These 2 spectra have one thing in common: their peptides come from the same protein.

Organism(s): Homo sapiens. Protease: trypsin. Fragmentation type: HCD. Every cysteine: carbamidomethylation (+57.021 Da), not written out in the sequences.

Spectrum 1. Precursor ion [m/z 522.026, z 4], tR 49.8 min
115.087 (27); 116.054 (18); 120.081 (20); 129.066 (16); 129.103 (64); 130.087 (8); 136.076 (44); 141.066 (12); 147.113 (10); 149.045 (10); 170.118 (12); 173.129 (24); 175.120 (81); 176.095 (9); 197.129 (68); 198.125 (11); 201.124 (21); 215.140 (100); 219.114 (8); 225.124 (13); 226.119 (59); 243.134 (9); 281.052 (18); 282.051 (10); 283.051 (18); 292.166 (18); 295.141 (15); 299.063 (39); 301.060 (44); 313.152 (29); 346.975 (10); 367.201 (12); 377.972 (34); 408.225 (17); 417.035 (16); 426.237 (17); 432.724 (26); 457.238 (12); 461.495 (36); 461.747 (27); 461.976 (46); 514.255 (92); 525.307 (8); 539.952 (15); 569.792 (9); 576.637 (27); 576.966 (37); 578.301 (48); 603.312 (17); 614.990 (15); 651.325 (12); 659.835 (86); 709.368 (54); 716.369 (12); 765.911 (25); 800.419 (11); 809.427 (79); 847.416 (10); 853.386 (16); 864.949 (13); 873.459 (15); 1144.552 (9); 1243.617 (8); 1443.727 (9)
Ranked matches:
#1 ELPQSIVYKYMSIRSDR (secure)
Annotation: 215.14 a(2), 514.26 y(8)++, 659.84 y(10)++, 175.12 y(1), 809.43 y(13)++, 226.12 internal PQ, 709.37 y(11)++, 578.30 y(9)++, 136.08 immonium Y, 461.50 y(15)++++, 313.15 internal PQS, 461.75 y(15)++++ 13C, 432.72 y(7)++, 765.91 y(12)++, 173.13 internal SI-CO, 201.12 internal SI, 292.17 internal YK, 426.24 internal LPQS, 539.95 y(13)+++, 295.14 internal PQS-H2O, 614.99 y(15)+++, 873.46 y(14)++, 225.12 b(2)-H2O, 864.95 y(14)-NH3++, 367.20 y(6)++, 716.37 y(6)-NH3, 198.13 internal PQ-CO, 800.42 y(13)-H2O++, 847.42 y(7)-NH3, 569.79 y(9)-NH3++, 243.13 b(2), 525.31 internal PQSIV

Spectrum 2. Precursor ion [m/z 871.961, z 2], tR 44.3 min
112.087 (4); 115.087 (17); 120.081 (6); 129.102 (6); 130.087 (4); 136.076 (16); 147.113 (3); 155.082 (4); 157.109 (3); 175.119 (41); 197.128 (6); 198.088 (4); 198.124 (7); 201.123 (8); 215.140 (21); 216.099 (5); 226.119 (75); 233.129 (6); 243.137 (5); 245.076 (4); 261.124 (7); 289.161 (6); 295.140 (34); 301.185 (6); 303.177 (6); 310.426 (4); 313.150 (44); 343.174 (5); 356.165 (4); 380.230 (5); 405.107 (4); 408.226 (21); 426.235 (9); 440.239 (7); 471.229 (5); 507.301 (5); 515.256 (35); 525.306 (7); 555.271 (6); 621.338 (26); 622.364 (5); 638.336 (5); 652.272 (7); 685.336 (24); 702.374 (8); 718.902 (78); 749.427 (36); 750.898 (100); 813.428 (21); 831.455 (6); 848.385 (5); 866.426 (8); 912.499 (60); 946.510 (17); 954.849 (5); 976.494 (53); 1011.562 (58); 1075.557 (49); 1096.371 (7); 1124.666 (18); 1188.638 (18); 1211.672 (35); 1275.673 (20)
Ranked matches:
#1 ELPQSIVYKYM[+15.9949]SIR (secure)
Annotation: 750.90 y(12)++, 718.90 y(12)-CH4SO++, 226.12 internal PQ, 912.50 b(8)-H2O, 1011.56 y(8)-CH4SO, 976.49 y(7), 1075.56 y(8), 313.15 internal PQS, 175.12 y(1), 749.43 b(7)-H2O, 1211.67 y(10)-CH4SO, 295.14 internal PQS-H2O, 621.34 y(5)-CH4SO, 685.34 y(5), 813.43 y(6), 215.14 a(2), 1275.67 y(10), 1188.64 y(9), 136.08 immonium Y, 426.24 internal LPQS, 201.12 internal SI, 702.37 y(11)++, 198.12 internal PQ-CO, 525.31 internal PQSIV, 555.27 b(5), 638.34 y(10)++, 243.14 b(2), 216.10 internal QS, 112.09 immonium R-NH3, 198.09 internal QS-H2O, 157.11 y(1)-H2O

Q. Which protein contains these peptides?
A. EGF-containing fibulin-like extracellular matrix protein 1 (EFEMP1, Q12805).

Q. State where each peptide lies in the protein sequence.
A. ELPQSIVYKYMSIR (388-401), ELPQSIVYKYMSIRSDR (388-404).

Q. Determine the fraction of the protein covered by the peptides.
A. 3% (17 of 493 residues).